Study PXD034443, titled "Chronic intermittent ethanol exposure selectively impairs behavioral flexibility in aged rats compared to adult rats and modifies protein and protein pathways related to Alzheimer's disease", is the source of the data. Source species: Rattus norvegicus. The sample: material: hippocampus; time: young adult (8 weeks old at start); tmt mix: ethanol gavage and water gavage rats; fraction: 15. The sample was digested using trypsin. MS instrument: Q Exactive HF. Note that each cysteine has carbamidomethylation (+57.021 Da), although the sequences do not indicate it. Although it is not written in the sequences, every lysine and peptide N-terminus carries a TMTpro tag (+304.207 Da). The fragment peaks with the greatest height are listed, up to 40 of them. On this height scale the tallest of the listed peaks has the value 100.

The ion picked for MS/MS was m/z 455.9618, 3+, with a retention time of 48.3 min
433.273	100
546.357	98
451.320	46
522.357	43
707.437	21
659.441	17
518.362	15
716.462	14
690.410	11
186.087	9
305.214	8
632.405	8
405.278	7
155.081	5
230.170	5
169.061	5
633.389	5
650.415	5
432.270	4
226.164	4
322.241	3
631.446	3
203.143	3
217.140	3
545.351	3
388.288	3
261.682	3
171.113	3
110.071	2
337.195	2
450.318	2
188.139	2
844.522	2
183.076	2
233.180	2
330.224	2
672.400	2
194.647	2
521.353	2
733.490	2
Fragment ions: internal LG (171.11) | internal GQ (186.09) | y1++ (226.16) | y2++ (261.68) | intact tag (305.21) | a1 (405.28) | b1 (433.27) | y1 (451.32) | a2 (518.36) | y2 (522.36) | b2 (546.36) | a3 (631.45) | y3-H2O (632.41) | y3-NH3 (633.39) | y3 (650.42) | b3 (659.44) | y4-NH3 (690.41) | y4 (707.44) | b4 (716.46) | b5 (844.52)
Top candidate: QILGQAK, near certain
Formula: C49[13C]14H110N12[15N]4O16
Theoretical neutral mass: 1364.8637 Da
Precursor mass error: -0.1 ppm
Protein match: Cytochrome c oxidase subunit NDUFA4 (Ndufa4, A6IDY9)
Location: 4-10
Precursor neutral mass: 1364.864 Da
Residues the ladder does not order: none